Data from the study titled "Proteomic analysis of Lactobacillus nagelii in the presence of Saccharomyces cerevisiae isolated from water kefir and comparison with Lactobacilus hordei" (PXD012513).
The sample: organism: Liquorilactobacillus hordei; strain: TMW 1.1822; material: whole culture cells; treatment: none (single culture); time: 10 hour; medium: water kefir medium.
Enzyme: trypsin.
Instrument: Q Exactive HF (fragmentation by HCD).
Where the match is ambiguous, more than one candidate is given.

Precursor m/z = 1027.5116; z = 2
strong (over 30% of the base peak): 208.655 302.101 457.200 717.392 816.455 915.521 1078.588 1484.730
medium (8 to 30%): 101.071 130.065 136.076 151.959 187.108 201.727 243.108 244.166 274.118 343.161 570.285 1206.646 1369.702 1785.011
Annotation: 101.071: Imm-Q; 136.076: Imm-Y; 187.108: a2; 243.108: int(QN); 343.161: b3; 457.200: b4; 570.285: b5; 717.392: y7; 816.455: y8; 915.521: y9; 1078.588: y10; 1206.646: y11; 1369.702: y12; 1484.730: y13
Interpretation: DVQNLDYQYVVATDLAAR
Assignment confidence: secure
Monoisotopic mass: 2053.0116 Da; Matched intensity: 64%; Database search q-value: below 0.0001; Source protein: DEAD-box ATP-dependent RNA helicase CshB (cshB, A0A3S6QNE5); Residues: 290-307; Taxon: Liquorilactobacillus hordei; Neutral mass: 2053.009 Da; Order taken from the database: D1-Q3, A12-R18